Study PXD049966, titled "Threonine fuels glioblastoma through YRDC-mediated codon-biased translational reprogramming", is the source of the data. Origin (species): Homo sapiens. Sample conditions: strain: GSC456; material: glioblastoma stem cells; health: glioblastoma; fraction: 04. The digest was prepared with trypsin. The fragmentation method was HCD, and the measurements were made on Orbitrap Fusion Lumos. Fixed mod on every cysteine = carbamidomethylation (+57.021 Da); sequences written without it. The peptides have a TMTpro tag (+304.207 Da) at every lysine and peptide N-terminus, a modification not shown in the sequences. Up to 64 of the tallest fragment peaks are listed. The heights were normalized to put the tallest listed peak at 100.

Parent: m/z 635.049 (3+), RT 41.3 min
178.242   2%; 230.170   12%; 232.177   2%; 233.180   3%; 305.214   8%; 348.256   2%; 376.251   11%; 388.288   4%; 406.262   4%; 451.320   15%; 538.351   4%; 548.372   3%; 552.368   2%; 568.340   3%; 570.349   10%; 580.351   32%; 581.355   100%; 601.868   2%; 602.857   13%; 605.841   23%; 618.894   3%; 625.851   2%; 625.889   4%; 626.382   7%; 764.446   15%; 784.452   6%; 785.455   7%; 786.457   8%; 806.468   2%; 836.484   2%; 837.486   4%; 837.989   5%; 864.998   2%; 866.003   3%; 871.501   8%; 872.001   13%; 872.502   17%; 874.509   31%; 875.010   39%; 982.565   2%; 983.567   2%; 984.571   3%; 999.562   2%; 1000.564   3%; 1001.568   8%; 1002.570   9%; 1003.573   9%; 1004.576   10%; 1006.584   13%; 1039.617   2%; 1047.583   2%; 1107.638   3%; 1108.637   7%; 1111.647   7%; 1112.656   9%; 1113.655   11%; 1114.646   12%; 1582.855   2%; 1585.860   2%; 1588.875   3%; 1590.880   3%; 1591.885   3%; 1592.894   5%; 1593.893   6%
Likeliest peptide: TTEAKPESK
Chance of being right: 90%
Mods: only the fixed ones
Formula: C65[13C]21H146N14[15N]6O26
Cleavages seen: 4 of 8
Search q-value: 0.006
From protein: E3 ubiquitin-protein ligase UBR5 (UBR5, O95071)
Organism: Homo sapiens
Observed mass: 1902.125 Da
Residues the ladder does not order: T2-K5, P6-E7
Annotated peaks: 305.214 intact tag, 406.262 b1, 451.320 y1, 538.351 y2, 570.349 b5 2+, 625.889 y6-NH3 2+, 764.446 y4